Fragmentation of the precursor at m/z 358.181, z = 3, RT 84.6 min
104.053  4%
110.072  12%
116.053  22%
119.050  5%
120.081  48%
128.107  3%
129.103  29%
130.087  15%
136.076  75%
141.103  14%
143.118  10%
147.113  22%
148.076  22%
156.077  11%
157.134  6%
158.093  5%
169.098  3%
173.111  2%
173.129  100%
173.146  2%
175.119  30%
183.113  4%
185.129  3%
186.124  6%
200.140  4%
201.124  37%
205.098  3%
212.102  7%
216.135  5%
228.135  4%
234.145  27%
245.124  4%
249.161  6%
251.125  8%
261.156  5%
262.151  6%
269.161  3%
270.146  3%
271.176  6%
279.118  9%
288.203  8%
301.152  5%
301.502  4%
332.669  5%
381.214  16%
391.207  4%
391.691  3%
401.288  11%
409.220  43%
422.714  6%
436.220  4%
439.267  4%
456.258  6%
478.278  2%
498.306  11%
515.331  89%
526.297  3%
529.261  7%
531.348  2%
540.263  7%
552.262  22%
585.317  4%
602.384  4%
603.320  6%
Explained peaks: y1 147.113 | y2 234.145 | y3 381.214 | y6(2+) 422.714 | b4 529.261 | y1-H2O 129.103 | y1-NH3 130.087 | y2-H2O 216.135 | a2 201.124 | imm(F) 120.081 | imm(Y) 136.076
Proposed peptide: DLK(+57.02)DYFSK
Certainty: likely, 70%
Also possible: anything else [unlikely, 30%]
Precursor neutral mass: 1071.521 Da

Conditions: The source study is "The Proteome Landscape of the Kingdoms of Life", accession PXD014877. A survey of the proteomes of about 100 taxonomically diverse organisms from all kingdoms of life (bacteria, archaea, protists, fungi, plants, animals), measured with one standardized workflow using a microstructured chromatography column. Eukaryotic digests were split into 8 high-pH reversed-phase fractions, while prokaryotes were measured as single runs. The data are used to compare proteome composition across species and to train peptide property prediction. Digestion was done with trypsin. MS2 spectra: HCD, acquired on Q Exactive.